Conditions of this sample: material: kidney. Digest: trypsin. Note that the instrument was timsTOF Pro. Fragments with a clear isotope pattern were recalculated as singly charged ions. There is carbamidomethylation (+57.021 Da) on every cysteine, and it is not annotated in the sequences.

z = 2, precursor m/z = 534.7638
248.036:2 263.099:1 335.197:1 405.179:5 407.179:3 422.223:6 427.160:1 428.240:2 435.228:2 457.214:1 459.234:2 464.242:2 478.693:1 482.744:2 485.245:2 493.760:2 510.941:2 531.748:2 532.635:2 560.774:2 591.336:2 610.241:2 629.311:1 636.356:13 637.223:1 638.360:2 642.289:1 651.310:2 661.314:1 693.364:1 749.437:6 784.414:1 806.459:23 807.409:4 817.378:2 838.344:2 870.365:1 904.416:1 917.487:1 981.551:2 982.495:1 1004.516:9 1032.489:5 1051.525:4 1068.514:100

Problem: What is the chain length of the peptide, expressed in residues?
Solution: Residues: 9.

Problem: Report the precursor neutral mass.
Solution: Result 1067.513 Da; calc: (m/z − 1.00728) × 2.

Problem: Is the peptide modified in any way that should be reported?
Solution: Yes. Modification(s): oxidation on M2 and hydroxyisobutyrylation on K5.

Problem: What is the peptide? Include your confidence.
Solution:
- DM(ox)GIK(hib)STSK [good, 90%]

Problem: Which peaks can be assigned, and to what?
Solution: y4 = 422.223; y5 = 636.356; y6 = 749.437; y7 = 806.459; b7-H2O = 817.378; b8-H2O = 904.416; parent = 1068.514